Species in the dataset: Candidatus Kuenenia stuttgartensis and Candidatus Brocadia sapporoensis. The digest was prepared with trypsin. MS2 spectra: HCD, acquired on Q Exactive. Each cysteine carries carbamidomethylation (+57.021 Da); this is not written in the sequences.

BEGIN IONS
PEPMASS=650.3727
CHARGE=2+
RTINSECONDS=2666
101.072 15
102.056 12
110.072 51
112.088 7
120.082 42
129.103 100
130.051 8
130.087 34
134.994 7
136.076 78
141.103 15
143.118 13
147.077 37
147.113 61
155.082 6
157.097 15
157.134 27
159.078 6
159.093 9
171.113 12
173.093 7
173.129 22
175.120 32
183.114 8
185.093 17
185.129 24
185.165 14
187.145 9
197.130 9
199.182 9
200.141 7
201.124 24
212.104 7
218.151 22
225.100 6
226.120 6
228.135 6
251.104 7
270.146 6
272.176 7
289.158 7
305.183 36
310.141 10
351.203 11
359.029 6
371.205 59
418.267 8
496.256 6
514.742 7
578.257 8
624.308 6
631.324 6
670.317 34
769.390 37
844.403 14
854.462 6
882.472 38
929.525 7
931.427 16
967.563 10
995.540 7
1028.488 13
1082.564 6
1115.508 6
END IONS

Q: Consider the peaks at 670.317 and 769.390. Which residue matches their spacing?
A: The interval measures 99.073 and matches valine (V), residue mass 99.068.

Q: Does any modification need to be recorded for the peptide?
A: None to report.

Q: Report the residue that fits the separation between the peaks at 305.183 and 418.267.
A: Here the gap is 113.084, a match for leucine or isoleucine (L/I) with its residue mass of 113.084.

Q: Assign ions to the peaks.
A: {"Imm-R-NH3": 112.09, "y1-H2O": 129.10, "y1-NH3": 130.09, "y1": 147.11, "y2-H2O": 200.14, "y2-NH3": 201.12, "y2": 218.15, "y3": 305.18, "b3": 371.21, "y4": 418.27, "b6": 670.32, "b7": 769.39, "b8": 882.47, "y9": 929.53}

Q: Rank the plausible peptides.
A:
#1 RVDPSDVLISAK (confidence 99%)
Likely co-fragmented peptide: ALSPSGYQSSFR [z=2] - y1 175.12, b2 185.13, y4 496.26, y5 624.31, y7 844.40, y8 931.43, y9 1028.49, y10 1115.51